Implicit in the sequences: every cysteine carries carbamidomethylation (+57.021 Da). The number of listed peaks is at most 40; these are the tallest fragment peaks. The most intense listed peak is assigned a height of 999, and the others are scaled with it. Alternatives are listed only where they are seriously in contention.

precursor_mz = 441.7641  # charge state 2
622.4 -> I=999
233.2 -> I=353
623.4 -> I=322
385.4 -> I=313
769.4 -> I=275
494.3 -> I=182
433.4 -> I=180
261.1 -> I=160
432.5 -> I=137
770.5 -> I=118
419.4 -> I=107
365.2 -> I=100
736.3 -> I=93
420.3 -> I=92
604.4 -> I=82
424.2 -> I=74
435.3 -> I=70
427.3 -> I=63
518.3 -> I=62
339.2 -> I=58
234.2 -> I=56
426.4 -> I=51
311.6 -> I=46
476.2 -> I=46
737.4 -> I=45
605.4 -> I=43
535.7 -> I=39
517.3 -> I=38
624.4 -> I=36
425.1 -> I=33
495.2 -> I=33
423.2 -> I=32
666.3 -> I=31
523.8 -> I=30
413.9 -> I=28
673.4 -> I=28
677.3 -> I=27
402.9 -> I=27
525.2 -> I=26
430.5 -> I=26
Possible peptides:
#1 IFKEFAK (tentative, 50%)
#2 LFKEFAK (tentative, 50%)
Matched peaks (first sequence):
- a2, 233.2
- b2, 261.1
- y3, 365.2
- y6++, 385.4
- precursor-H2O++, 432.5
- y4-H2O, 476.2
- y4, 494.3
- y4 isotope, 495.2
- b4, 518.3
- y5-H2O, 604.4
- y5-H2O isotope, 605.4
- y5, 622.4
- y5 isotope, 623.4
- b6, 736.3
- b6 isotope, 737.4
- y6, 769.4
- y6 isotope, 770.5

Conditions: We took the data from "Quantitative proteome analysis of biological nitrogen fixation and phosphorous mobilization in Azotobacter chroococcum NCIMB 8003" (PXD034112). Peptides were produced with trypsin as the protease. Measured on Orbitrap Fusion (CID). Fragment tolerance: 0.5 m/z.